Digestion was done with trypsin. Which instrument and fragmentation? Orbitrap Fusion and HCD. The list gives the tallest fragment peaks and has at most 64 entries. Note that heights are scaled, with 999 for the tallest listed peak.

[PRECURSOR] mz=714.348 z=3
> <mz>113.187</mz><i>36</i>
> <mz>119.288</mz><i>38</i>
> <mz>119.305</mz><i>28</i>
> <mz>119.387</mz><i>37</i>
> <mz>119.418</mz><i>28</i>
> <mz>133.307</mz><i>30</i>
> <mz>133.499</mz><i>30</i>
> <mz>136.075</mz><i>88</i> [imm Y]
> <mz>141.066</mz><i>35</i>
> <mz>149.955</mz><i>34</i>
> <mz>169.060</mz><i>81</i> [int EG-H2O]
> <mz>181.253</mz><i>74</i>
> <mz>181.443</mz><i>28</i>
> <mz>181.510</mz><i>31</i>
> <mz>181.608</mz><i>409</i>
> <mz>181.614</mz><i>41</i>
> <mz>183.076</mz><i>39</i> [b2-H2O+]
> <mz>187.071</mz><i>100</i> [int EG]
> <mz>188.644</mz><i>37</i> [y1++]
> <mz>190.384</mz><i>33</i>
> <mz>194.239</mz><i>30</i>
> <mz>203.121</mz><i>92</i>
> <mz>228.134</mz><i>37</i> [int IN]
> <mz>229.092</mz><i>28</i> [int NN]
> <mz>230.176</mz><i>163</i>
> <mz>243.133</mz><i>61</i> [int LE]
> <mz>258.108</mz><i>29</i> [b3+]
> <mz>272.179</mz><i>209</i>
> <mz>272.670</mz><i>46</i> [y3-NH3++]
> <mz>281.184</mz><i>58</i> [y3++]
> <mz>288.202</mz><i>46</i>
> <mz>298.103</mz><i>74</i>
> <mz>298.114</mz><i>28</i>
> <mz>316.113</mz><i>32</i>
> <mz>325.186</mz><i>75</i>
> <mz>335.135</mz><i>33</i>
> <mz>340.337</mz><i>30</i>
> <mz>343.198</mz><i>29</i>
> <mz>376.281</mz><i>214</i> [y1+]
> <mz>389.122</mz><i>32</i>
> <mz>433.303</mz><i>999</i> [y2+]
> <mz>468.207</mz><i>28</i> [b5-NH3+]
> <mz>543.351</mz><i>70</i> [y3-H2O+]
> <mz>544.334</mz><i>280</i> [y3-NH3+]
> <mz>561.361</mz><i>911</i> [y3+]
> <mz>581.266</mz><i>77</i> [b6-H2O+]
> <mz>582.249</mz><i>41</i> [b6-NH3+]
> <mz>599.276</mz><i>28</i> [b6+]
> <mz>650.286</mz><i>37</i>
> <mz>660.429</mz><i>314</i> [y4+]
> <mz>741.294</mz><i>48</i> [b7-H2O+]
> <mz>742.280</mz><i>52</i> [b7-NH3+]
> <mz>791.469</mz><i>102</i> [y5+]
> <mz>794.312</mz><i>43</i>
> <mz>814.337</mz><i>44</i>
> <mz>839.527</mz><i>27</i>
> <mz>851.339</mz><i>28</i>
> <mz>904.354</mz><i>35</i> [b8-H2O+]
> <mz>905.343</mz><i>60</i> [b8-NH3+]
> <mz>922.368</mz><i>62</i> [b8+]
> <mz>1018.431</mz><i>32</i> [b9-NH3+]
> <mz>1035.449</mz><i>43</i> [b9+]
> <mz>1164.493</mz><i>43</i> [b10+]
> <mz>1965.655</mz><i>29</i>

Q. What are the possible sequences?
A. EAGINNC[+57.0215]YLEGEMVQGK[+229.1629]
Assignment confidence: 0.99
Not ruled out: n/a

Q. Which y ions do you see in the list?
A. y1, y2, y3, y4 and y5.

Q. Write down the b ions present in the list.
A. b3, b6, b8, b9 and b10.

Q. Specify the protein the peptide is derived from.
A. ATP-dependent RNA helicase SrmB (srmB, P21507), residues 270 to 286.